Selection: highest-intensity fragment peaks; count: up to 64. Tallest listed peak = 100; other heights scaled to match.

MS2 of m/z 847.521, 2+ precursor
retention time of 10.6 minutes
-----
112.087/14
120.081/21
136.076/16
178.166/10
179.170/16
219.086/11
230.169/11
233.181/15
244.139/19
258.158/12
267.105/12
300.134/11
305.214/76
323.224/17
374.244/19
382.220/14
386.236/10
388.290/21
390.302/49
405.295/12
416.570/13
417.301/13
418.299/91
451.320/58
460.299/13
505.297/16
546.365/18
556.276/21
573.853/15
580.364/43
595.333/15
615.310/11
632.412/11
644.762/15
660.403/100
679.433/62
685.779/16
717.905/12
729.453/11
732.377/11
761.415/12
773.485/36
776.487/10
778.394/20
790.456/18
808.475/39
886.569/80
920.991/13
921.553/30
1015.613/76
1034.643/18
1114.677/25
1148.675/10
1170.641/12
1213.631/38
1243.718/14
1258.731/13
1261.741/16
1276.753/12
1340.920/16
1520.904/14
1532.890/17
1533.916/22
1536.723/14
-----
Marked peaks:
  451.320 y1+ +K(+304.21)
  580.364 y2+ +E
  679.433 y3+ +V
  808.475 y4+ +E
  921.553 y5+ +L
  1034.643 y6+ +I
  1276.753 y8+ +QN
  418.299 b1+ +(+304.21)-L
  660.403 b3+ +QN
  773.485 b4+ +I
  886.569 b5+ +L
  1015.613 b6+ +E
  1114.677 b7+ +V
  1243.718 b8+ +E
  1258.731 y8-H2O+
  390.302 a1+
  632.412 a3+
  305.214 cleaved tag
Proposed sequence: (+304.21)-LQNILEVEK(+304.21), almost certain, 99%
Modified residues: a TMTpro tag on the N-terminus and a TMTpro tag on K9
Formula: C64[13C]14H134N14[15N]4O22
Monoisotopic mass: 1693.0271 Da
Explained intensity: 55%
Bonds covered: 7 of 8
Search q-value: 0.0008
Precursor neutral mass: 1693.027 Da
Peptide ends: one end was not made by the enzyme

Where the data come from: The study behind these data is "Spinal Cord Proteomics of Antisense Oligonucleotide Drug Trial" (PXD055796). The sample material stems from Homo sapiens. Experimental condition: run type: fraction series; material: spinal cord tissue; extract: high-pH reversed-phase peptide fraction; fraction: 05. Protein digestion was performed with trypsin. For these measurements the instrument was Orbitrap Astral and fragmentation was done by HCD.